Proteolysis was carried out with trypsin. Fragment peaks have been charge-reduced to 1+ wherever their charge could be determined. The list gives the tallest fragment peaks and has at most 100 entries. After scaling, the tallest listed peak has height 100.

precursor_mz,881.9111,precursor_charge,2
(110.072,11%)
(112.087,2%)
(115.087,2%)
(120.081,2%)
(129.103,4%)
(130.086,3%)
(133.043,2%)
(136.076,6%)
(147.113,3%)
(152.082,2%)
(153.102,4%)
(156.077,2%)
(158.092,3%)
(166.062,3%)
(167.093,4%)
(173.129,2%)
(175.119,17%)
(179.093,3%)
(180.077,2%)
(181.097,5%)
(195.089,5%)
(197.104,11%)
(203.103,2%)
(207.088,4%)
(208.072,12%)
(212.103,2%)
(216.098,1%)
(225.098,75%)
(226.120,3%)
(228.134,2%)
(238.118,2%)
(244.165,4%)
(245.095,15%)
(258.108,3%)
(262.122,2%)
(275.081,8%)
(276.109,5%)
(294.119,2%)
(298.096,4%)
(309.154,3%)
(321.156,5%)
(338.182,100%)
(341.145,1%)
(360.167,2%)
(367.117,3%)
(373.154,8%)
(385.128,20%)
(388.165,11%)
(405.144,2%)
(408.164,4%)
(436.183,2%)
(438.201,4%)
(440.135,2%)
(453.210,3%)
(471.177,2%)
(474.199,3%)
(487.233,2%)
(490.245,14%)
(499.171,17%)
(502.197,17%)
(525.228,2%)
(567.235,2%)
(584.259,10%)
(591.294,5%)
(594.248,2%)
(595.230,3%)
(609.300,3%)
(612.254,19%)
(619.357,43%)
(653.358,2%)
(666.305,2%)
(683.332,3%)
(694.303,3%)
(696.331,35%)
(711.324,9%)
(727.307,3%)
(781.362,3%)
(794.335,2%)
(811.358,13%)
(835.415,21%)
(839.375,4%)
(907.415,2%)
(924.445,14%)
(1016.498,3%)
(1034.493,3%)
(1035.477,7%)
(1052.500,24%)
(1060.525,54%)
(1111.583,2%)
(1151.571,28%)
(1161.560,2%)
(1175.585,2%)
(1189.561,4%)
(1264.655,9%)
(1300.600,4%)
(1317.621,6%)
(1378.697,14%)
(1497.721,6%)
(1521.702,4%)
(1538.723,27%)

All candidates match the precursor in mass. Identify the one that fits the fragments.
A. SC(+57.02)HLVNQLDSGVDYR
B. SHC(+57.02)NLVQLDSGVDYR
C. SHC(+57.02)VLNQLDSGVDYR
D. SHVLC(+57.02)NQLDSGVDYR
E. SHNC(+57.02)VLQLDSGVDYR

B. Per candidate, the matched b and y ions number 12 for A, 18 for B, 14 for C, 12 for D and 14 for E.

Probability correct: 0.99
Assignments: 338.18 y2, 225.10 b2, 696.33 y6, 1151.57 y10, 1538.72 y13, 1052.50 y9, 385.13 b3, 612.25 b5, 499.17 b4, 175.12 y1, 1378.70 y12, 924.45 y8, 811.36 y7, 197.10 a2, 388.17 internal-C(+57.02)NL, 110.07 immonium H, 584.26 a5, 1264.66 y11, 711.32 b6, 275.08 internal-C(+57.02)N, 1035.48 y9-NH3, 136.08 immonium Y, 321.16 y2-NH3, 591.29 y5-H2O, 1521.70 y13-NH3, 207.09 b2-H2O, 839.38 b7, 298.10 internal-HC(+57.02), 158.09 y1-NH3, 367.12 b3-H2O, 453.21 y3, 694.30 b6-NH3, 1034.49 y9-H2O, 683.33 a6, 609.30 y5, 595.23 b5-NH3, 133.04 immonium C(cam), 471.18 a4, 228.13 internal-NL, 487.23 internal-C(+57.02)NLV, 525.23 internal-HC(+57.02)NL, 594.25 b5-H2O, 907.42 y8-NH3, 436.18 y3-NH3, 112.09 immonium R-NH3, 794.34 y7-NH3